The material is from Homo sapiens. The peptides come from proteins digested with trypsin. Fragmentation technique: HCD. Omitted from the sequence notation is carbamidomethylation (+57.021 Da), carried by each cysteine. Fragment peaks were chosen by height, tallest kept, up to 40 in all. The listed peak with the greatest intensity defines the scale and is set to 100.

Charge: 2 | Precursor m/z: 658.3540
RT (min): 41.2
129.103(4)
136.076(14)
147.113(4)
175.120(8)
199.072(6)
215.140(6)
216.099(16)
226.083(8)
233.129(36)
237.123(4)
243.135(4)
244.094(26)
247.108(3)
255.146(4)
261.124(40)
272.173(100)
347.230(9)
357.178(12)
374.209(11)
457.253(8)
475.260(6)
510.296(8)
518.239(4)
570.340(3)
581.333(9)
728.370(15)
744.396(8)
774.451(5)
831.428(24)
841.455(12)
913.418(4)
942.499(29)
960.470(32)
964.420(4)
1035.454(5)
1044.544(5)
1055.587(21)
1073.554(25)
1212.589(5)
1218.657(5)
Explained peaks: immonium Y = 136.076, y1+ = 175.120, internal-IT = 215.140, a2+ = 233.129, y2-NH3+ = 255.146, b2+ = 261.124, y2+ = 272.173, b3+ = 374.209, b4+ = 475.260, y6+ = 728.370, y7+ = 841.455, y8+ = 942.499, b9+ = 1044.544, y9+ = 1055.587, y10+ = 1218.657
Sequence: PYITINNLN(+0.98)PR
Assignment confidence: high
Other possibilities: PYITINN(+0.98)LNPR (very low); PYITIN(+0.98)NLNPR (very low)
Same sequence; the site is what is uncertain.
Calculated mass: 1314.6932 Da
Matched intensity: 57%
Precursor neutral mass: 1314.693 Da
Residues whose order the peaks leave open: N6-N9